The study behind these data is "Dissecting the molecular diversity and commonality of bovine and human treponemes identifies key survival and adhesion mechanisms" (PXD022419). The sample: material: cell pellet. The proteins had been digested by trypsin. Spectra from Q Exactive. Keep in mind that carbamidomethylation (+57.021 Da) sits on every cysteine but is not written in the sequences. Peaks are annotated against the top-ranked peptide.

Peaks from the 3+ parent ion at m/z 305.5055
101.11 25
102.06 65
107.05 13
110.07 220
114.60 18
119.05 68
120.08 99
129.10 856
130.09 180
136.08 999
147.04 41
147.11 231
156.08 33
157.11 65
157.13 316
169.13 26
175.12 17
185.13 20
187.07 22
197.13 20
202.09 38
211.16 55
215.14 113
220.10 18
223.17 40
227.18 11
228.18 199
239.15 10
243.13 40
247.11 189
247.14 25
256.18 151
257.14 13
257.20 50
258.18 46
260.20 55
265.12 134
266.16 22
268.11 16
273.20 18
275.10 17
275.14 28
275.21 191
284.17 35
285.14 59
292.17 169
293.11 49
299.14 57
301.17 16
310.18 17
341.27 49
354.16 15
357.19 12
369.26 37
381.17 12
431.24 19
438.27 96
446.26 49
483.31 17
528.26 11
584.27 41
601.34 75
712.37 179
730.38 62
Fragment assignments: 147.11 y1 +K, 275.21 y2 +K, 438.27 y3 +Y, 601.34 y4 +Y, 301.17 y4++, 730.38 y5 +E, 185.13 b2 +AI, 129.10 y1-H2O, 130.09 y1-NH3, 258.18 y2-NH3, 712.37 y5-H2O, 157.13 a2, 215.14 int. IE-CO, 243.13 int. IE, 265.12 int. EY-CO, 275.10 int. EY-H2O, 292.17 int. YK, 293.11 int. EY, 584.27 int. EYYK, 101.11 immonium K, 102.06 immonium E, 136.08 immonium Y
Best candidate: AIEYYKK (very high)
Formula: C44H67N9O12
Matched intensity: 67%
Cleavages seen: 5 of 6
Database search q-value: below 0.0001
Protein match: Transcription elongation factor GreA (greA, A0A0B7GV08)
Residues: 168-174